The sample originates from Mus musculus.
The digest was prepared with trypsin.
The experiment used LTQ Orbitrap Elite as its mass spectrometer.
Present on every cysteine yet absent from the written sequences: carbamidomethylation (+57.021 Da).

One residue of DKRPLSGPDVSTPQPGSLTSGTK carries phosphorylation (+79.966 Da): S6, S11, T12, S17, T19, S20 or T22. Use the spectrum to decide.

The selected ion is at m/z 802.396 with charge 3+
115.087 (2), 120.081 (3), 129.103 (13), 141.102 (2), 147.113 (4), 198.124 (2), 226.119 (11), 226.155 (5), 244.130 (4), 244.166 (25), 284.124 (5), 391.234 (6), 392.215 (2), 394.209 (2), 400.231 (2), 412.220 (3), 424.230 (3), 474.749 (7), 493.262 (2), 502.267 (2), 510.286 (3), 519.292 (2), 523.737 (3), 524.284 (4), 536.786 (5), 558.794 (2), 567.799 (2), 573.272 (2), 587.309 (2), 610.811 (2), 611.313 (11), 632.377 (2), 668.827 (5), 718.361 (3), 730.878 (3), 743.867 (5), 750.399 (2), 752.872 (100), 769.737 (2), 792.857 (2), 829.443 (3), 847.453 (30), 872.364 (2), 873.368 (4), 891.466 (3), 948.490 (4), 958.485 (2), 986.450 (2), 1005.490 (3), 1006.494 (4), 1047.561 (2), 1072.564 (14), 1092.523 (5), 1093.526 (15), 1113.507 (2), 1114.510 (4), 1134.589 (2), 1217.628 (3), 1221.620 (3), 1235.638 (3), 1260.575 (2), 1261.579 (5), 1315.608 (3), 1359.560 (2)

S6 carries the modification: DKRPLS(ph)GPDVSTPQPGSLTSGTK. Looking at b9²⁺ at 523.737 and b10²⁺ at 573.272, the match is with S6, not with S11. Judged by b9²⁺ at 523.737, b10²⁺ at 573.272 and y12²⁺ at 587.309, the fit is to S6 and not to T12. Supporting ion data: y11²⁺ at 536.786, y9 at 847.453 and y11 at 1072.564. Fit: S6, not S17.

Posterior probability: 99%
Fragment assignments:
147.113	y1 +K
392.215	y4 +SGT
493.262	y5 +T
750.399	y8 +GSL
847.453	y9 +P
424.230	y9²⁺
1072.564	y11 +PQ
536.786	y11²⁺
587.309	y12²⁺ +T
244.130	b2 +DK
400.231	b3 +R
523.737	b9²⁺
573.272	b10²⁺ +V
129.103	y1-H2O
829.443	y9-H2O
958.485	y10-NH3
226.119	b2-H2O
948.490	b9-H3PO4
474.749	b9-H3PO4²⁺
1047.561	b10-H3PO4
524.284	b10-H3PO4²⁺
1134.589	b11-H3PO4
567.799	b11-H3PO4²⁺
1235.638	b12-H3PO4
1315.608	b12-H2O
730.878	b14-H3PO4²⁺
769.737	prec-H3PO4³⁺